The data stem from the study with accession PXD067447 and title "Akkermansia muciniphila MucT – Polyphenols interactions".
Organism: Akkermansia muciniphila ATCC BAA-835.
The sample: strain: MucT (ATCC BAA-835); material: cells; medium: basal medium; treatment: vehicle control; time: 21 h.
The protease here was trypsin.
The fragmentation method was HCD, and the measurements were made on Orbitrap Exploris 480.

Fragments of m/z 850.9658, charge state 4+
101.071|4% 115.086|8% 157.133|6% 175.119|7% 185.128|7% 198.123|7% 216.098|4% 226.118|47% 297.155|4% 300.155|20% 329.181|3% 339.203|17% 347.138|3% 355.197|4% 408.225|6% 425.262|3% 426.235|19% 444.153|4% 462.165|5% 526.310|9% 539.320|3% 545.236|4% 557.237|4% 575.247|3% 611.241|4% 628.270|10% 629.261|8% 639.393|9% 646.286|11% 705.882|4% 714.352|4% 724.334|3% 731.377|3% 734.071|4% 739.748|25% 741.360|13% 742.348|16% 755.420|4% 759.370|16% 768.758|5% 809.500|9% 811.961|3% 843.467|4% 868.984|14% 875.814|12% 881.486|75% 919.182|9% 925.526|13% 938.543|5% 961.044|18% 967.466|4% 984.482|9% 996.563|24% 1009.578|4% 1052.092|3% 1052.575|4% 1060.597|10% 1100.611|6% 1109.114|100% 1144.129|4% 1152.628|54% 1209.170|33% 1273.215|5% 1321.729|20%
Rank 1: LADMNTLPQISPQAALNLVRNMAEGLLTLHR, probability 0.99
Calculated mass: 3399.8119 Da | Source protein: Serine/threonine protein kinase (Amuc_0196, B2UM91) | Protein positions: 104-134 | Neutral mass: 3399.834 Da | Residues whose order the peaks leave open: L1-A2, M4-N5, R20-M22, G25-L26, L29-H30
Marked peaks: y20++ 1109.114 | y24+++ 881.486 | y21++ 1152.628 | PQ internal 226.118 | y22++ 1209.170 | y20+++ 739.748 | y18++ 996.563 | b3 300.155 | y24++ 1321.729 | NTLP internal 426.235 | y17++ 961.044 | LPQ internal 339.203 | b7-NH3 742.348 | b7 759.370 | y15++ 868.984 | b7-H2O 741.360 | y16++ 925.526 | b6 646.286 | b6-H2O 628.270 | y19++ 1060.597 | y7 809.500 | y5 639.393 | y4 526.310 | y25+++ 919.182 | b9 984.482 | b6-NH3 629.261 | PQ-CO internal 198.123 | b2 185.128 | y1 175.119 | a2 157.133 | y20-NH3++ 1100.611 | y8 938.543 | y21+++ 768.758 | y23++ 1273.215 | DMNT internal 462.165 | imm(Q) 101.071 | y13++ 755.420 | NT internal 216.098 | y9 1009.578 | b5 545.236 | PQA internal 297.155 | y12++ 705.882 | y21-NH3++ 1144.129 | a7 731.377 | y14++ 811.961 | MNT internal 347.138 | NTL internal 329.181 | y3 425.262